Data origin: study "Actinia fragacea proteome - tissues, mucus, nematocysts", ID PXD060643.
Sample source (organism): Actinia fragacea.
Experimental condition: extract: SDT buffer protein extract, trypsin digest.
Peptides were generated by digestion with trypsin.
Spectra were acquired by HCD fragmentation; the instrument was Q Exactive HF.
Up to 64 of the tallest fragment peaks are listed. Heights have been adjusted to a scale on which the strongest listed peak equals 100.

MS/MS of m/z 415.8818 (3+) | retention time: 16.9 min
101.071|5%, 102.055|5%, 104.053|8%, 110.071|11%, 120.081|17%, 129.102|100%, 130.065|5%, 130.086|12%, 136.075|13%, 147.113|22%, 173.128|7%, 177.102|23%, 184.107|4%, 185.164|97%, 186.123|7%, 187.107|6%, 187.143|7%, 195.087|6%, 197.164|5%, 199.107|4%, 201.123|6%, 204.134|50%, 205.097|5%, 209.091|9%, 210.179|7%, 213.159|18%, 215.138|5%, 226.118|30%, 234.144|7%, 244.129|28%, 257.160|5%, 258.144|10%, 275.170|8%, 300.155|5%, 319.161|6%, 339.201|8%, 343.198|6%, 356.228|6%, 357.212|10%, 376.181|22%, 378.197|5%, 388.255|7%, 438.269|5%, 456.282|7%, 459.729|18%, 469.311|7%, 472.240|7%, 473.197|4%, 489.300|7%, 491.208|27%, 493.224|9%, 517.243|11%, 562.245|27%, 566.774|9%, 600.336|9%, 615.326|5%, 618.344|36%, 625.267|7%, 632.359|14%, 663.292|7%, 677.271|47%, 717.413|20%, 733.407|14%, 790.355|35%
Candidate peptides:
* LVDKIDAN(+0.98)GDGK (confident, 99%)
Theoretical neutral mass: 1244.6248 Da
Precursor mass error: -1.0 ppm
Share of listed intensity explained: 61%
Bond coverage: 11 of 11
From protein: Reticulocalbin-3 (LOC116296008, A0A6P8HWS6)
Observed mass: 1244.624 Da
Peak identities:
- 129.102: y_1-H2O
- 130.086: y_1-NH3
- 147.113: y_1
- 185.164: a_2
- 186.123: y_2-H2O
- 187.107: y_2-NH3
- 204.134: y_2
- 213.159: b_2
- 244.129: DK internal
- 300.155: IDA internal
- 319.161: y_3
- 343.198: VDK internal
- 357.212: DKI internal
- 376.181: y_4
- 438.269: b_4-H2O
- 456.282: b_4
- 459.729: y_9^2
- 472.240: DKID internal
- 473.197: y_5-H2O
- 491.208: y_5
- 517.243: y_10^2
- 562.245: y_6
- 566.774: y_11^2
- 677.271: y_7
- 790.355: y_8